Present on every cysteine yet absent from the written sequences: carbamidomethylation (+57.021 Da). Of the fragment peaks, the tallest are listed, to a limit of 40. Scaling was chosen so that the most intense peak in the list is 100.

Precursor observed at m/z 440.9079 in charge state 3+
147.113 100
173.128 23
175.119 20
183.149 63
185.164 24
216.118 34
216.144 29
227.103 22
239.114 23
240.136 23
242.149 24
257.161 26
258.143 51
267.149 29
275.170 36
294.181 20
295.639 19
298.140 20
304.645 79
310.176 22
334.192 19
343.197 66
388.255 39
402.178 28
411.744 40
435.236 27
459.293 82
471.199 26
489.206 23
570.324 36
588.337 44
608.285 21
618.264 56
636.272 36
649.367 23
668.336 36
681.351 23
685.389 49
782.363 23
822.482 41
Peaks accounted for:
y1 147.113
y2-NH3 258.143
y7 822.482
y7²⁺ 411.744
y3 388.255
y2 275.170
b7-NH3²⁺ 402.178
precursor-NH3³⁺ 435.236
y2-H2O 257.161
Likeliest peptide: QCPIPSHIIQK [0.90]
Mods: only the fixed ones | Explained intensity: 27% | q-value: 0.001 | Organism: Bos taurus | Precursor neutral mass: 1319.702 Da
Apparently also in the isolation window: YTHSFPEALQK/3 at m/z 440.89, with y4 459.293, b4 489.206, y5 588.337, y6 685.389

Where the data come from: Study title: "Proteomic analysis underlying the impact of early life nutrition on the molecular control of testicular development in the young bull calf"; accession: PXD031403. The sample under study is from Bos taurus. Experimental condition: material: testes parenchyma. Proteolysis: trypsin. How were the spectra acquired? On Q Exactive, using HCD.